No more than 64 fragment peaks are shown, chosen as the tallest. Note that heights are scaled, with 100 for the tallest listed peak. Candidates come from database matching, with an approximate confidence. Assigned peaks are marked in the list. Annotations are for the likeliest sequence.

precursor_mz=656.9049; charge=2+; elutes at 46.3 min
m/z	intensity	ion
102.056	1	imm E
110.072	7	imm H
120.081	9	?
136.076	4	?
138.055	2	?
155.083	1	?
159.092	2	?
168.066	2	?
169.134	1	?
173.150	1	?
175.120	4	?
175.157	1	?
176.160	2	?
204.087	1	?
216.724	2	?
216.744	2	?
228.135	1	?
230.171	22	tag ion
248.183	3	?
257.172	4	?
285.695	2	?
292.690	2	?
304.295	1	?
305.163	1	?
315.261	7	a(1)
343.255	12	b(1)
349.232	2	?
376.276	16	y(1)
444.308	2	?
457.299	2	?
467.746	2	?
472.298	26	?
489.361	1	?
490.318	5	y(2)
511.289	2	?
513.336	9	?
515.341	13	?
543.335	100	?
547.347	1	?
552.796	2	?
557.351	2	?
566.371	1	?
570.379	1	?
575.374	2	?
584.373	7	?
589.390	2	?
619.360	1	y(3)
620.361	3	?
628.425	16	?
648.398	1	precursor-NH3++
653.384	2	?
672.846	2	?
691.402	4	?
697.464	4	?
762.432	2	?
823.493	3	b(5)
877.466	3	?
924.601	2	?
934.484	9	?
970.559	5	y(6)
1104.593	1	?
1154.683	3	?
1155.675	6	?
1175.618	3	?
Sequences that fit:
1. [TMT6plex]-LHTLENK[TMT6plex] | long shot
2. [TMT6plex]-LFLGYNK[TMT6plex] | long shot
Different peptides fit this precursor.
Neutral mass: 1311.795 Da

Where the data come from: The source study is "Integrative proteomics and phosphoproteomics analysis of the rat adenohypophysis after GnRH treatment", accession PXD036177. Sample: Rattus norvegicus. Conditions of this sample: material: adenohypophysis; multiplexed conditions: negative control and GnRH (gonadorelin) treated. Protease used: trypsin. For these measurements the instrument was Q Exactive HF and fragmentation was done by HCD.